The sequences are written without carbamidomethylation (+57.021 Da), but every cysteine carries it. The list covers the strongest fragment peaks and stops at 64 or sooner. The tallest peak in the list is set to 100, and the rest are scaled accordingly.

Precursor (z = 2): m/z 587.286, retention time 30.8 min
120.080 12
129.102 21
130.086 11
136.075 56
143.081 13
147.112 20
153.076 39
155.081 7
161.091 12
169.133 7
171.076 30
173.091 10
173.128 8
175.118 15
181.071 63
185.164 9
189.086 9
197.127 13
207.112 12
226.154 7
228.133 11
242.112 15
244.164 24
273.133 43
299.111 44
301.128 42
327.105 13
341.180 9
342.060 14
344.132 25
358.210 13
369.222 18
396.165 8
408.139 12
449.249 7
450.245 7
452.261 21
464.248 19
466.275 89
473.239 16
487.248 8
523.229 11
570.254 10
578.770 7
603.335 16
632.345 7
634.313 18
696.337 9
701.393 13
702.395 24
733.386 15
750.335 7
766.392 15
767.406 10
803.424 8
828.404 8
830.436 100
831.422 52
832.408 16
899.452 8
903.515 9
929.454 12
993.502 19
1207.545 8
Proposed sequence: [Carbamyl]-HYPVFENPK 99%
Chemical formula: C55H76N14O15
Calculated monoisotopic mass: 1172.5615 Da
Cleavages seen: 8 of 8
Source protein: Double-stranded RNA-specific adenosine deaminase (ADAR, P55265)
Protein's organism: Homo sapiens
Observed mass: 1172.557 Da
Residues whose order the peaks leave open: none
Peak identities: 120.080 immonium F | 129.102 y1-H2O | 130.086 y1-NH3 | 136.075 immonium Y | 147.112 y1 | 153.076 a1 | 181.071 b1 | 226.154 y2-H2O | 244.164 y2 | 341.180 y3-NH3 | 344.132 b2 | 358.210 y3 | 473.239 internal-PVFE | 487.248 y4 | 578.770 p-NH3 2+ | 634.313 y5 | 733.386 y6 | 830.436 y7 | 993.502 y8

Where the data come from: organism=Homo sapiens. Sample details: run type: fraction series; strain: HEK293; material: cells; dose: 1 mg peptide; fraction: 03. Cleaved with trypsin. Precursors were fragmented using HCD.